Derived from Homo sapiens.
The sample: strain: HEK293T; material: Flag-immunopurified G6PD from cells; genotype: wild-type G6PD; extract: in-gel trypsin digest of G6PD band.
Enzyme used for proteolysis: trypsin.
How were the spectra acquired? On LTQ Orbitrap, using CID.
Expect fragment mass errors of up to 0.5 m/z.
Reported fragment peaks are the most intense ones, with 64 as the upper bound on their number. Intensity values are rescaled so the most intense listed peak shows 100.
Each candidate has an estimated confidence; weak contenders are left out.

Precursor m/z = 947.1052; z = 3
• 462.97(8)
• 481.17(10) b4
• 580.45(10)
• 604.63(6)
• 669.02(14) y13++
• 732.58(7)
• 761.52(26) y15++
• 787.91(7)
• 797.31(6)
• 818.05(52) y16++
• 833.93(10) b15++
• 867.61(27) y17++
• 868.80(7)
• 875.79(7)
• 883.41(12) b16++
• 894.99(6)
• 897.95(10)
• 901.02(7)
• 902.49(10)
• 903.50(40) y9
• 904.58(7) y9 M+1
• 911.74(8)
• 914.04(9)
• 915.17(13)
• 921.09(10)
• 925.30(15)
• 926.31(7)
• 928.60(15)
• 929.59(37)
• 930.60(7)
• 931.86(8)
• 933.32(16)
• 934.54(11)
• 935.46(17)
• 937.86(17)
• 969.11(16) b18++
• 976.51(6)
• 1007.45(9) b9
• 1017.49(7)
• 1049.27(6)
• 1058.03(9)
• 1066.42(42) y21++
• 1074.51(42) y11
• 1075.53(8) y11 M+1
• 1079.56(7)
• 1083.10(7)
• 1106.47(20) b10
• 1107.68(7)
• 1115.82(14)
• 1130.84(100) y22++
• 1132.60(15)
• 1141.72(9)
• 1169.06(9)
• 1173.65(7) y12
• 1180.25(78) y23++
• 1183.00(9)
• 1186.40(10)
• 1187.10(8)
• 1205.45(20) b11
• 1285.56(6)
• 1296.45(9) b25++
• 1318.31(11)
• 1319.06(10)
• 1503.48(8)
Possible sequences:
1) C[+47.9847]ISEVQANNVVLGQYVGNPDGEGEATK 0.85
2) another sequence or form 0.15
Chemical formula: C117H187N33O47S | Mass error: -1.4 ppm | Protein: Glucose-6-phosphate 1-dehydrogenase (G6PD, P11413) | Protein positions: 294-320